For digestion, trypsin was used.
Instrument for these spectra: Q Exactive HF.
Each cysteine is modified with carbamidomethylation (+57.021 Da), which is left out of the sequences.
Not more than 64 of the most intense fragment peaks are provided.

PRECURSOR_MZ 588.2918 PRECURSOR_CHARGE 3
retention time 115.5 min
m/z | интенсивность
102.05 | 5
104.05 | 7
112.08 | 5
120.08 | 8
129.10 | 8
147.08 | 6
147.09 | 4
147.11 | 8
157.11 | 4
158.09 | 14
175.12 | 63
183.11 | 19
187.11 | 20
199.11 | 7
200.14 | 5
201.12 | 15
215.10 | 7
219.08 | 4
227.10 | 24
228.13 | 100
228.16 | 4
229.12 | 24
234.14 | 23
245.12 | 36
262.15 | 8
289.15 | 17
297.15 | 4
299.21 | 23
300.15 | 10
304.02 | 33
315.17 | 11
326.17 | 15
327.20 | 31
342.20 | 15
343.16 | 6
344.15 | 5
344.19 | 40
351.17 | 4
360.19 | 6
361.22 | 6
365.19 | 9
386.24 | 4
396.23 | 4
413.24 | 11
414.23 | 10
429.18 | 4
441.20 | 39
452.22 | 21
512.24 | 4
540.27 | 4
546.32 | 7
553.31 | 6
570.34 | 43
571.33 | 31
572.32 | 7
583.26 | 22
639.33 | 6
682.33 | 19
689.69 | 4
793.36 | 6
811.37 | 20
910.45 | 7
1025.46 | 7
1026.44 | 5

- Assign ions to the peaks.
  y1 +K: 147.11
y2 +S: 234.14
y3 +M: 365.19
y4 +S: 452.22
y5 +M: 583.26
y6 +V: 682.33
y7 +E: 811.37
y8 +V: 910.45
y9 +D: 1025.46
b2 +LD: 229.12
b3 +L: 342.20
b4 +A: 413.24
b6 +PE: 639.33
y1-18: 129.10
y7-18: 793.36
a2: 201.12
int(DLA): 300.15
int(PEV): 326.17
int(PEVD): 441.20
int(PEVDV): 540.27
imm. E: 102.05
imm. M: 104.05

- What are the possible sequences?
  LDLAPEVDVEVMSMSK
Est. probability: 0.99

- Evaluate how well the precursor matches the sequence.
  The calculated m/z is 588.2916, so the error is +0.4 ppm.

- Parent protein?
  Small ribosomal subunit protein uS10 (rpsJ, A0AAI8MHZ5), residues 88 to 103.

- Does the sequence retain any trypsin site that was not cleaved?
  Missed cleavages: none.

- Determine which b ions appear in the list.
  b2, b3, b4 and b6.